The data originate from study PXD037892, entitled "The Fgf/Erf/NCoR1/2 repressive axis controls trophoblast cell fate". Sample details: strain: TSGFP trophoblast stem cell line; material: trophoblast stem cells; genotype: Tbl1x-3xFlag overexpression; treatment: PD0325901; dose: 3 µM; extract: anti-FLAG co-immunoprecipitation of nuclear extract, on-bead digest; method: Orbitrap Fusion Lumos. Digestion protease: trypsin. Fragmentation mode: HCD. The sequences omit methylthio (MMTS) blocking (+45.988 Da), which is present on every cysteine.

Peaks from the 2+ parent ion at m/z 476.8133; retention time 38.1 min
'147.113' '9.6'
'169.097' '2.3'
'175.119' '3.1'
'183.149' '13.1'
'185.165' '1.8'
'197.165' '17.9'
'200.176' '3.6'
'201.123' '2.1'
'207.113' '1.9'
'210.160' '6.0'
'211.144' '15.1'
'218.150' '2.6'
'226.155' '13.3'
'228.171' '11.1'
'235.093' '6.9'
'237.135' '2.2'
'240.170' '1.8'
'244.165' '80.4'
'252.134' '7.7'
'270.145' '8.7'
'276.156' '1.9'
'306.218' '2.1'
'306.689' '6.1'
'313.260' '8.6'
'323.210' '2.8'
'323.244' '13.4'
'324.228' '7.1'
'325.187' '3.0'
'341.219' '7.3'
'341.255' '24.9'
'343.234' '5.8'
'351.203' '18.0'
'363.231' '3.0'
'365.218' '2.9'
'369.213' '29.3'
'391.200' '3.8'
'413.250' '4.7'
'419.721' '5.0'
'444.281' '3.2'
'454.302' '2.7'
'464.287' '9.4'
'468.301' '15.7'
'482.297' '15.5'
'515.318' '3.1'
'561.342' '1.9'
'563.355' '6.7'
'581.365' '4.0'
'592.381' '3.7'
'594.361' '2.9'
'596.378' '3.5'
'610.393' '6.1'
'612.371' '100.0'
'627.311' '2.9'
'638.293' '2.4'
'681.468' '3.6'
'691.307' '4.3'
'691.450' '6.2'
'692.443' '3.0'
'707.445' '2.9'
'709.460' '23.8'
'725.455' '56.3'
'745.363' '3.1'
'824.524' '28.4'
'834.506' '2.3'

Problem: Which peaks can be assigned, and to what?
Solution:
m/z 147.113: y(1)
m/z 244.165: y(2)
m/z 343.234: y(3)
m/z 444.281: y(4)
m/z 515.318: y(5)
m/z 612.371: y(6)
m/z 306.689: y(6)++
m/z 725.455: y(7)
m/z 363.231: y(7)++
m/z 824.524: y(8)
m/z 228.171: b(2)
m/z 341.255: b(3)
m/z 610.393: b(6)
m/z 709.460: b(7)
m/z 226.155: y(2)-H2O
m/z 594.361: y(6)-H2O
m/z 707.445: y(7)-H2O
m/z 210.160: b(2)-H2O
m/z 211.144: b(2)-NH3
m/z 323.244: b(3)-H2O
m/z 324.228: b(3)-NH3
m/z 592.381: b(6)-H2O
m/z 691.450: b(7)-H2O
m/z 200.176: a(2)
m/z 313.260: a(3)
m/z 681.468: a(7)
m/z 468.301: parent-NH3++
m/z 169.097: int PA
m/z 201.123: int TV
m/z 252.134: int PAT-H2O
m/z 270.145: int PAT
m/z 369.213: int PATV

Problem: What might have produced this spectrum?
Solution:
- KVIPATVPK - very high

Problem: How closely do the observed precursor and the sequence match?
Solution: The expected m/z is 476.8131, making the error +0.4 ppm.

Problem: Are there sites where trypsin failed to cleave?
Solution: 1 left uncut: after K1.

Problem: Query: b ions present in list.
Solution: b2, b3, b6 and b7.